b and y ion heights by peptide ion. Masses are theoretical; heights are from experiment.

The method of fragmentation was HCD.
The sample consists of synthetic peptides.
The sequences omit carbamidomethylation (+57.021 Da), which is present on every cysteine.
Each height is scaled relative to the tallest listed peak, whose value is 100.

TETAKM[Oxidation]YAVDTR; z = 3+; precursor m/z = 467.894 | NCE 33
	175.119 -> I=10 y1
	231.098 -> I=26 b2
	245.635 -> I=1 y4(2+)
	276.167 -> I=100 y2
	332.145 -> I=2 b3
	339.660 -> I=1 b6(2+)
	391.194 -> I=17 y3
	403.182 -> I=2 b4
	421.192 -> I=1 b7(2+)
	490.262 -> I=25 y4
	500.250 -> I=10 y8(2+)
	506.244 -> I=1 b9(2+)
	531.277 -> I=3 b5
	535.769 -> I=5 y9(2+)
	561.299 -> I=15 y5
	586.292 -> I=12 y10(2+)
	650.814 -> I=2 y11(2+)
	678.313 -> I=3 b6
	724.362 -> I=18 y6
	841.376 -> I=2 b7
	871.398 -> I=9 y7
	912.413 -> I=1 b8
	999.493 -> I=1 y8

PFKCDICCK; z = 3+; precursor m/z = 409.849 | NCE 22
	147.113 -> I=4 y1
	234.091 -> I=2 y3(2+)
	245.128 -> I=4 b2
	267.131 -> I=2 b4(2+)
	290.633 -> I=3 y4(2+)
	307.143 -> I=8 y2
	324.644 -> I=36 b5(2+)
	373.223 -> I=1 b3
	381.186 -> I=11 b6(2+)
	428.162 -> I=1 y6(2+)
	461.202 -> I=3 b7(2+)
	467.174 -> I=48 y3
	492.209 -> I=30 y7(2+)
	533.254 -> I=3 b4
	565.743 -> I=100 y8(2+)
	580.258 -> I=18 y4
	648.281 -> I=10 b5
	695.285 -> I=7 y5
	855.316 -> I=16 y6

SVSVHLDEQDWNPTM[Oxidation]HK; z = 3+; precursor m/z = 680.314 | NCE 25
	147.113 -> I=9 y1
	187.108 -> I=27 b2
	274.140 -> I=6 b3
	284.172 -> I=5 y2
	315.157 -> I=25 y5(2+)
	372.179 -> I=13 y6(2+)
	431.207 -> I=5 y3
	465.219 -> I=20 y7(2+)
	510.267 -> I=12 b5
	522.732 -> I=7 y8(2+)
	532.255 -> I=7 y4
	555.757 -> I=18 b10(2+)
	623.351 -> I=5 b6
	629.308 -> I=100 y5
	648.796 -> I=7 b11(2+)
	651.283 -> I=11 y10(2+)
	705.818 -> I=11 b12(2+)
	743.350 -> I=36 y6
	765.338 -> I=12 y12(2+)
	833.868 -> I=33 y13(2+)
	867.421 -> I=11 b8
	878.386 -> I=13 b15(2+)
	883.402 -> I=10 y14(2+)
	926.918 -> I=40 y15(2+)
	929.430 -> I=10 y7
	995.479 -> I=11 b9
	1110.506 -> I=45 b10
	1296.585 -> I=7 b11